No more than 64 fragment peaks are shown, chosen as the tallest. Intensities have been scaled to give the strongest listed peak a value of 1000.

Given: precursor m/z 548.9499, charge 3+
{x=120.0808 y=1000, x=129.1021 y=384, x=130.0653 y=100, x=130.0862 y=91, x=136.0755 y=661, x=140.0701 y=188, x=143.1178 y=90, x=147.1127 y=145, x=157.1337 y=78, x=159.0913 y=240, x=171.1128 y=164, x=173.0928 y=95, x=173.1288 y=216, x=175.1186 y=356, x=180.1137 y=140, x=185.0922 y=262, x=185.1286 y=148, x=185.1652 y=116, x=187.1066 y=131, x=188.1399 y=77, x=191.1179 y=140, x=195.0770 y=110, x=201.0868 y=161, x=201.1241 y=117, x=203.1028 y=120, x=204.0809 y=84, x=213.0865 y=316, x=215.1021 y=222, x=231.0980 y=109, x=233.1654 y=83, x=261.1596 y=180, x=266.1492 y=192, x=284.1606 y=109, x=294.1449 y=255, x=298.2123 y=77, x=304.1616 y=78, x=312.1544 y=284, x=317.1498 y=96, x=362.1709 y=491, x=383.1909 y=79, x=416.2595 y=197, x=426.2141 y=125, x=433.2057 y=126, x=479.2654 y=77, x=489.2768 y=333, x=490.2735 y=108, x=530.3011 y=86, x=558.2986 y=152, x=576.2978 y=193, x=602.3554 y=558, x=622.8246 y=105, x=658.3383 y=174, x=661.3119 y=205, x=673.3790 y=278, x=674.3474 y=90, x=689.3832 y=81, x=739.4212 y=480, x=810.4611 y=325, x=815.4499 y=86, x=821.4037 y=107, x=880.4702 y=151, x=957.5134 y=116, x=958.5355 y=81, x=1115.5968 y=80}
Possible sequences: {"ETVAEGTFAHLSNLR": "near certain, 99%"}
Calculated mass: 1643.8267 Da
Matched intensity: 38%
Cleavages seen: 10 of 14
Taxon: Homo sapiens
Termini: one end was not made by the enzyme
Ion assignments: 120.0808 immonium F, 175.1186 y1, 203.1028 a2, 213.0865 b2-H2O, 231.0980 b2, 312.1544 b3-H2O, 383.1909 b4-H2O, 479.2654 y8++, 489.2768 y4, 558.2986 y10++, 602.3554 y5, 622.8246 y11++, 658.3383 y12++, 739.4212 y6, 810.4611 y7, 957.5134 y8, 1115.5968 y10

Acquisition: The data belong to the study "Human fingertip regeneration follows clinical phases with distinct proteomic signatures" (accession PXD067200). Sample: Homo sapiens. Sample conditions: material: wound fluid; clinical group: fingertip amputation wound; treatment: silicone finger cap. enzyme=trypsin. Spectra from Q Exactive HF.